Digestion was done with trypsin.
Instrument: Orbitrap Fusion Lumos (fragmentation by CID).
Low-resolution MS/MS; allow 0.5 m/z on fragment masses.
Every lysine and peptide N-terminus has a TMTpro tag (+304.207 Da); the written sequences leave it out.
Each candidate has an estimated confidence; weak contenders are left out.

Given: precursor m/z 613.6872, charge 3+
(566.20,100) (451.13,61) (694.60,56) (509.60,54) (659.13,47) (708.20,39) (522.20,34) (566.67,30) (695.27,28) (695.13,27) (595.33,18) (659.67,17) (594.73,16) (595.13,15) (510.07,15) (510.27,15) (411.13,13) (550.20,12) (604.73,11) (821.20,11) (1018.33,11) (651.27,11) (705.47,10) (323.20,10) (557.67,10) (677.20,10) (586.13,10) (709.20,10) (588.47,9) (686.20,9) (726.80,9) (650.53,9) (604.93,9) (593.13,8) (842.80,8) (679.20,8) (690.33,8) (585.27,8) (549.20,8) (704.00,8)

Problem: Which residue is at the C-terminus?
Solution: Lysine [K].

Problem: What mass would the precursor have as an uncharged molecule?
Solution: Neutral mass: 1838.040 Da; formula: (m/z − 1.00728) × 3.

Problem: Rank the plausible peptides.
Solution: PSQSTNVLGEAK 0.99

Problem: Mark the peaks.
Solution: b8^2+ (566.20) | y1 (451.13) | b11^2+ (694.60) | b7^2+ (509.60) | b10^2+ (659.13) | y4 (708.20) | y2 (522.20) | b9^2+ (594.73) | y5^2+ (411.13) | y5 (821.20) | b7 (1018.33) | y3 (651.27) | y4 13C (709.20)

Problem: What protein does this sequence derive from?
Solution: Immunoglobulin G-binding protein A (spa, P38507, Staphylococcus aureus), residues 133 to 144.

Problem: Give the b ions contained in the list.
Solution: b7, b8, b9, b10 and b11.